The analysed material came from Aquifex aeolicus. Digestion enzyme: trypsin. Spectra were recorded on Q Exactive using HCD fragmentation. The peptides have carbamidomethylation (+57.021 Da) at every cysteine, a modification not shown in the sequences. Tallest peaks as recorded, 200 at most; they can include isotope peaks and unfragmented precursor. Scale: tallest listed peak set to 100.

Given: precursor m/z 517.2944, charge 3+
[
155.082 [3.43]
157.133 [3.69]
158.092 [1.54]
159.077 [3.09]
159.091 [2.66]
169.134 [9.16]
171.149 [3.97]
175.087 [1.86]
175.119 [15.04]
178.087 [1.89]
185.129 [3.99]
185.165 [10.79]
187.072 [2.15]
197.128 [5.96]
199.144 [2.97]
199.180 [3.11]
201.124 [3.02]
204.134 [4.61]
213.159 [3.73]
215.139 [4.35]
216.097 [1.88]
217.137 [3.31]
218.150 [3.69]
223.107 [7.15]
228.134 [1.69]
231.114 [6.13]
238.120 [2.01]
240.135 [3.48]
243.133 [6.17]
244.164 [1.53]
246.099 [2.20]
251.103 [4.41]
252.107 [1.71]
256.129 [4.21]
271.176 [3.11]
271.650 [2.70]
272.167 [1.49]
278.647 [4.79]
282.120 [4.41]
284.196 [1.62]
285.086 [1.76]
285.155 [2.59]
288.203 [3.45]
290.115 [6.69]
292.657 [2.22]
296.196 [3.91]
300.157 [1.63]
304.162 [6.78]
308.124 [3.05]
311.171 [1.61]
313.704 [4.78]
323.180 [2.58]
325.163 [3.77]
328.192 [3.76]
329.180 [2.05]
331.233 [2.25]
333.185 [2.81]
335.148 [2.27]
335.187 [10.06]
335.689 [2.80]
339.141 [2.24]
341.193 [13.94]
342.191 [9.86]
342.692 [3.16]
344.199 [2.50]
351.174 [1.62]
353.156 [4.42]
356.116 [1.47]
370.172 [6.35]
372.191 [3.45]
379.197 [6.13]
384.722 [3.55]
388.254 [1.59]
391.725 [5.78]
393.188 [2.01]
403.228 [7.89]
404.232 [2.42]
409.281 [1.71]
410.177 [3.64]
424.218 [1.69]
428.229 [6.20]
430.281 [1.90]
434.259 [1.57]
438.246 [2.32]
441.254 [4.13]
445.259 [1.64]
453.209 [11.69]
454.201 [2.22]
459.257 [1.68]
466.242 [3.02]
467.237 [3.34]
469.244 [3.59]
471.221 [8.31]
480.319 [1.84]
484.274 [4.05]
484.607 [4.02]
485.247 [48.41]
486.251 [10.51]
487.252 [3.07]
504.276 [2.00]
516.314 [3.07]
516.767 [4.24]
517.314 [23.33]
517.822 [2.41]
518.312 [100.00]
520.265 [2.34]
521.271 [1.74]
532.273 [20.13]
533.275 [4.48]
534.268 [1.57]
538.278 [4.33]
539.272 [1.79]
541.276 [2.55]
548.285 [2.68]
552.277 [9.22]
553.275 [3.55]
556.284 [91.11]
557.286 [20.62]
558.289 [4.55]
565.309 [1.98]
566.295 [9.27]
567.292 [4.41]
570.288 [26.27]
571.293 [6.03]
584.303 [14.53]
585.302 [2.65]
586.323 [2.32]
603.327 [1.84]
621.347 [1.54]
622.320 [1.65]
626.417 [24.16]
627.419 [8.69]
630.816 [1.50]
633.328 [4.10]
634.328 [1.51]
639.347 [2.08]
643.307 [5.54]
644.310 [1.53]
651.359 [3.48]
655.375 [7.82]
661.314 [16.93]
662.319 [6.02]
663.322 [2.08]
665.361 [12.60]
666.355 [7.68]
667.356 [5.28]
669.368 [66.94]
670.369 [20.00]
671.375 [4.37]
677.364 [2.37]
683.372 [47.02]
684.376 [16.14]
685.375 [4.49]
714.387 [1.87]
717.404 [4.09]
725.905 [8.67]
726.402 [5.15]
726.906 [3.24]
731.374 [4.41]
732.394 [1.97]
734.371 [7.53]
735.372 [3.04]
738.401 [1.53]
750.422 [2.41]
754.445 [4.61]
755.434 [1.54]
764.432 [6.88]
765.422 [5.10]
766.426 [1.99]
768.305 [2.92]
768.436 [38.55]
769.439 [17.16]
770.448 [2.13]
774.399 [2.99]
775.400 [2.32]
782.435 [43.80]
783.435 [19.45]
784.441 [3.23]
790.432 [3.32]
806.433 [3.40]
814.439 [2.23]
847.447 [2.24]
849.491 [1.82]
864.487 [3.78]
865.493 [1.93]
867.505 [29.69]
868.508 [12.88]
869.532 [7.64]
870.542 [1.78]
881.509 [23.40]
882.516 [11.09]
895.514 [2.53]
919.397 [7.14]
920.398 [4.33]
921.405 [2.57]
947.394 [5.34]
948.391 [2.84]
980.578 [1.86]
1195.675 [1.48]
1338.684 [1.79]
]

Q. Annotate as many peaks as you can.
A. 556.28 -> y6 | 669.37 -> y7 | 485.25 -> y5 | 683.37 -> b7 | 782.44 -> b8 | 768.44 -> y8 | 867.51 -> y9 | 570.29 -> b6 | 881.51 -> b9 | 557.29 -> y6 13C | 670.37 -> y7 13C | 783.44 -> b8 13C | 769.44 -> y8 13C | 684.38 -> b7 13C | 584.30 -> PGTNTI internal | 341.19 -> y3 | 868.51 -> y9 13C | 665.36 -> b7-H2O | 882.52 -> b9 13C | 185.17 -> IV-CO internal | 486.25 -> y5 13C | 335.19 -> y7 2+ | 552.28 -> b6-H2O | 169.13 -> a2 | 725.91 -> y15 2+ | 471.22 -> PGTNT internal | 655.38 -> a7 | 764.43 -> b8-H2O | 370.17 -> PGTN internal | 428.23 -> y4 | 571.29 -> b6 13C | 197.13 -> b2 | 726.40 -> y15 2+ 13C | 278.65 -> y6 2+ | 754.45 -> a8 | 204.13 -> y2 | 558.29 -> y6 13C2 | 685.38 -> b7 13C2 | 353.16 -> AGSH internal | 282.12 -> GSH internal | 671.38 -> y7 13C2 | 215.14 -> TI internal | 538.28 -> y6-H2O | 256.13 -> PGT internal | 484.27 -> y15 3+ | 484.61 -> y15 3+ 13C | 185.13 -> IA internal | 171.15 -> VV-CO internal | 864.49 -> b9-NH3 | 213.16 -> IV internal | 157.13 -> IA-CO internal | 469.24 -> b5 | 384.72 -> y8 2+ | 553.28 -> b6-H2O 13C | 651.36 -> y7-H2O | 155.08 -> PG internal | 467.24 -> y5-H2O | 726.91 -> y15 2+ 13C2 | 784.44 -> b8 13C2 | 159.08 -> GT internal | 487.25 -> y5 13C2 | 199.14 -> VV internal | 335.69 -> y7 2+ 13C | 585.30 -> PGTNTI internal 13C | 750.42 -> y8-H2O | 339.14 -> GSHG internal | 770.45 -> y8 13C2 | 329.18 -> NTI internal | 238.12 -> PGT-H2O internal | 865.49 -> b9-NH3 13C | 216.10 -> TN internal | 849.49 -> y9-H2O | 284.20 -> VIA internal | 311.17 -> NTI-H2O internal | 434.26 -> y9 2+ | 1195.68 -> y12

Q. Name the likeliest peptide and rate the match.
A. VPGTNTIVVIAGSHGK [near certain, 99%]